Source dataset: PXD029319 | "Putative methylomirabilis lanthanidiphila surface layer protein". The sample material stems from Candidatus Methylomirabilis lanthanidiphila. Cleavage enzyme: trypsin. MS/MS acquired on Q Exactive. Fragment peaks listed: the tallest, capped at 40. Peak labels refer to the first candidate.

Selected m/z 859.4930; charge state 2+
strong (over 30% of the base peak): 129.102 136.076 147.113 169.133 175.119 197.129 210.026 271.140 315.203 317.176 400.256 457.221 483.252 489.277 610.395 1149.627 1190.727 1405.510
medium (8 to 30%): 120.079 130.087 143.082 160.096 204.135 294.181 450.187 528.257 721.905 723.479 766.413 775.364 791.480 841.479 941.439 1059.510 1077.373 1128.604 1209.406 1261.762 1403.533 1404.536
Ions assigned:
m/z 147.113: y1 +K
m/z 204.135: y2 +G
m/z 400.256: y4 +PV
m/z 610.395: y6 +PL
m/z 723.479: y7 +L
m/z 1190.727: y12
m/z 1261.762: y13 +A
m/z 143.082: b2 +AA
m/z 271.140: b3 +Q
m/z 457.221: b4 +W
m/z 528.257: b5 +A
m/z 129.102: y1-H2O
m/z 130.087: y1-NH3
What it could be:
  AAQWAPNAGKLPLPVGK [99%]
PTMs: none
Molecular formula: C80H128N22O20
Calculated monoisotopic mass: 1716.9675 Da
Error: +2.3 ppm
Matched intensity: 39%
Backbone bonds with an ion: 9 of 16
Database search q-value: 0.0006
Protein's organism: Candidatus Methylomirabilis